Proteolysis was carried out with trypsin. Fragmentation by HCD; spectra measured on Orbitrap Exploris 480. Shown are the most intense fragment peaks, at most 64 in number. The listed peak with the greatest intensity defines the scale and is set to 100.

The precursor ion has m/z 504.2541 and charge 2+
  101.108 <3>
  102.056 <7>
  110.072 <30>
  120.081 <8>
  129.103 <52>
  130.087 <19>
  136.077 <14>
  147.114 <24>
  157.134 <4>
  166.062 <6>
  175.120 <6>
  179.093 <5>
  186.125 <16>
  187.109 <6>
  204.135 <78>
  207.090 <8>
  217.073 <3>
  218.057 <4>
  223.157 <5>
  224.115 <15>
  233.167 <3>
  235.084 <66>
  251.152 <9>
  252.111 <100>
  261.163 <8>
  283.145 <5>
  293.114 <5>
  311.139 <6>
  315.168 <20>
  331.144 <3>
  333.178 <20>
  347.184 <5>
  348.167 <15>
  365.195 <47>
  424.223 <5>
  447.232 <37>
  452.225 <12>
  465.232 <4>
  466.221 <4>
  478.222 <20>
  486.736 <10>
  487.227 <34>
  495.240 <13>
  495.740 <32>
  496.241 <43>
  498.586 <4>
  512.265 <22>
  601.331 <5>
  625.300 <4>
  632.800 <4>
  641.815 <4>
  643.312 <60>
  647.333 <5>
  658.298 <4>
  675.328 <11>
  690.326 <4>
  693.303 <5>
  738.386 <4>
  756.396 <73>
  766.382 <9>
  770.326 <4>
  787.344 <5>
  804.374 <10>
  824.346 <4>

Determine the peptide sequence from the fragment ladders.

Precursor record: m/z 504.2541 | charge 2+ | neutral mass 1006.494 Da.

Here is the y series, read from the C-terminus and starting from water plus a proton (19.018):
y1 147.114: +128.096 = K
y2 204.135: +57.021 = G
y3 333.178: +129.043 = E
y4 496.241: +163.063 = Y
y5 643.312: +147.071 = F
y6 756.396: +113.084 = L/I
Going from the last y ion to the whole peptide (MH+): 251.10 = tentatively H + N, order unknown

b ions: N-terminus first, starting mass one proton (1.007):
b2 252.111: +251.104 = tentatively H + N, order unknown
b3 365.195: +113.084 = L/I
b4 512.265: +147.070 = F
b5 675.328: +163.063 = Y
b6 804.374: +129.046 = E
Remaining mass between the last b ion and MH+ - H2O: 185.12 = tentatively G + K, order unknown

Sequence with mass gaps: [251.104]LFYEGK. Each L may be isoleucine.

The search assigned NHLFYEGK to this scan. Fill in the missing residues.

The gap of 251.104 is NH, calculated 251.102.
Peptide mass: 1006.487 Da (calculated).

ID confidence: 99%
Identified fragments:
147.114: y1
204.135: y2
333.178: y3
496.241: y4
643.312: y5
756.396: y6
447.232: y7²⁺
252.111: b2
365.195: b3
512.265: b4
675.328: b5
804.374: b6
129.103: y1-H2O
130.087: y1-NH3
186.125: y2-H2O
187.109: y2-NH3
315.168: y3-H2O
625.300: y5-H2O
738.386: y6-H2O
235.084: b2-NH3
347.184: b3-H2O
348.167: b3-NH3
658.298: b5-NH3
787.344: b6-NH3
224.115: a2
647.333: a5
495.740: prec-NH3²⁺
223.157: HL-CO internal
233.167: LF-CO internal
251.152: HL internal
261.163: LF internal
283.145: FY-CO internal
293.114: YE internal
311.139: FY internal
424.223: LFY internal
101.108: K immonium
102.056: E immonium
110.072: H immonium
120.081: F immonium
136.077: Y immonium